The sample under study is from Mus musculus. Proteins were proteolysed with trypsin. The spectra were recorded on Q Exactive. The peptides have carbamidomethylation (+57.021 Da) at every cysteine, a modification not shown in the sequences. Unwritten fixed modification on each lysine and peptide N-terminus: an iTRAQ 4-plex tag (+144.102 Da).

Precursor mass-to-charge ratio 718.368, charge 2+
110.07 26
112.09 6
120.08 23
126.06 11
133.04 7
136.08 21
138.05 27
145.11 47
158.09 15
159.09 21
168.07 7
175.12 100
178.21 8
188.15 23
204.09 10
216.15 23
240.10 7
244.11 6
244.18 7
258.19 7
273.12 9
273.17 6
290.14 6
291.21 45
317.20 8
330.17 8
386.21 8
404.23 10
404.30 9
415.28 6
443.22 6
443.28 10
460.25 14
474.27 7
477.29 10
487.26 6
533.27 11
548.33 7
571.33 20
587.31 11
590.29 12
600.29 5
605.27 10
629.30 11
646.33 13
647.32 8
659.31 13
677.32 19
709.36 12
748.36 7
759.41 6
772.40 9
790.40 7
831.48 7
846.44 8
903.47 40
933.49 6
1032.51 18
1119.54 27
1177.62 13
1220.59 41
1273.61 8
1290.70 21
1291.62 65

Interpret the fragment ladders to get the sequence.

Since the precursor at m/z 718.368 has charge 2+, its neutral mass is 1434.721 Da.

y ladder as read from the C-terminus, with water plus a proton (19.018) as the base:
y1 175.12: +156.10 = R
y2 290.14: +115.02 = D
y4 460.25: +170.11 = a gap, perhaps A + V, or G + L/I
y5 646.33: +186.08 = W
y6 759.41: +113.08 = L/I
y7 846.44: +87.03 = S
y8 903.47: +57.03 = G
y9 1032.51: +129.04 = E
y10 1119.54: +87.03 = S
y11 1220.59: +101.05 = T
Subtract the last y ion from the whole peptide (MH+): 215.14 = A with the terminal +144.10

b series, N-terminal residue first, counted from a proton (1.007):
b1 216.15: +215.14 = A with the terminal +144.10
b2 317.20: +101.05 = T
b3 404.23: +87.03 = S
b4 533.27: +129.04 = E
b5 590.29: +57.02 = G
b6 677.32: +87.03 = S
b7 790.40: +113.08 = L/I

Together the steps give ATSEGSLW<gap 170.11>DR, with each open stretch written as its mass. L stands for leucine or isoleucine, which have the same mass.

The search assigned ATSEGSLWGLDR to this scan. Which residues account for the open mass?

The gap of 170.11 is GL, calculated 170.106.
Calculated mass 1434.722 Da; observed 1434.721 Da.

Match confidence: very strong, 99%
Assigned peaks:
immonium R-NH3	112.09
cleaved tag	145.11
y1-NH3	158.09
immonium W	159.09
y1	175.12
a1	188.15
b1	216.15
int. WG	244.11
y2-NH3	273.12
y2	290.14
b2	317.20
b3-H2O	386.21
b3	404.23
y4-NH3	443.22
y4	460.25
b4	533.27
b5	590.29
y5-NH3	629.30
y5	646.33
b6-H2O	659.31
b6	677.32
p-H2O(2+)	709.36
y6	759.41
b7-H2O	772.40
b7	790.40
y7	846.44
y8	903.47
y9	1032.51
y10	1119.54
y11	1220.59